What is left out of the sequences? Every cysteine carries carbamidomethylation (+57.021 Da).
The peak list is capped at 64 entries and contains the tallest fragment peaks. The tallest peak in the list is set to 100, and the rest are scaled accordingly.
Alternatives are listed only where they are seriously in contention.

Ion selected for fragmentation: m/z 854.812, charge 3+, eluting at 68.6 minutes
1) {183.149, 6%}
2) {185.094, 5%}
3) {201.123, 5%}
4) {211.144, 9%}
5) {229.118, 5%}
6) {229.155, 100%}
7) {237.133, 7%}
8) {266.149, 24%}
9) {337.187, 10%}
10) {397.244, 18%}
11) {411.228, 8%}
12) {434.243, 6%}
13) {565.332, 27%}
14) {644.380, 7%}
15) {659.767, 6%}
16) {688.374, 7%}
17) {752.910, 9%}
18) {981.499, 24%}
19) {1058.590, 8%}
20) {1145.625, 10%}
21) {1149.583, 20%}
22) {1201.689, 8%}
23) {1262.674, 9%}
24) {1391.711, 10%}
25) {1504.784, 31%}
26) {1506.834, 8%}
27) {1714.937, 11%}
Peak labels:
m/z 211.144: y2-H2O+
m/z 229.155: y2+
m/z 266.149: int PAP
m/z 337.187: int PAPA
m/z 397.244: y4+
m/z 565.332: y6+
m/z 752.910: b15++
m/z 981.499: b10+
m/z 1149.583: b12+
m/z 1262.674: b13+
m/z 1391.711: b14+
m/z 1504.784: b15+
m/z 1714.937: b17+
Call: KPSPAQAAETPALELPLPSVPAPAPL
Assignment confidence: 90%
Elemental formula: C118H192N28O35
Matched intensity: 76%
Cleavages seen: 9 of 25
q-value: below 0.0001
Observed mass: 2561.414 Da
Residues whose order the peaks leave open: K1-T10, P11-A12, P16-L17, P18-V20, P21-A22, P23-A24, P25-L26

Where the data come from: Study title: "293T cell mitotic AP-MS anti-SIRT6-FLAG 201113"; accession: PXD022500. The sample was sourced from Homo sapiens. Proteolysis was carried out with trypsin. Instrument: Q Exactive HF (fragmentation by HCD).